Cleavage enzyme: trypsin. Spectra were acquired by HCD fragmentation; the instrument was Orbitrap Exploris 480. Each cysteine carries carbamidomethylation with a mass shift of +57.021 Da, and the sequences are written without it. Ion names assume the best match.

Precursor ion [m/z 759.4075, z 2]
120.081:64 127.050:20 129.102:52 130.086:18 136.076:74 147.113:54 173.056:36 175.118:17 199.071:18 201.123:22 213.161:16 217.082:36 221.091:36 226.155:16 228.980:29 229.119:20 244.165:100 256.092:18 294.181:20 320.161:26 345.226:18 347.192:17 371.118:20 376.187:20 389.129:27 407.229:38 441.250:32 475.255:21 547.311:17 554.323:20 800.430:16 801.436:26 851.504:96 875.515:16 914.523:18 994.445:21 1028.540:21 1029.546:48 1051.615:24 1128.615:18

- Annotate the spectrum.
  {"y1 +K": 147.113, "y2 +F": 294.181, "y3 +F": 441.250, "y7": 851.504, "y9 +SL": 1051.615, "b2 +YG": 221.091, "b3 +V": 320.161, "y1-H2O": 129.102, "y1-NH3": 130.086, "Imm-F": 120.081, "Imm-Y": 136.076}

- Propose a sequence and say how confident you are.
  YGVM(ox)SLPTVIFFK
Confidence: 99%

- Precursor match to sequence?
  From the calculated m/z, 759.4073, an error of +0.3 ppm follows.

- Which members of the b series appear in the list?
  b2 and b3.

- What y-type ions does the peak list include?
  y1, y2, y3, y7 and y9.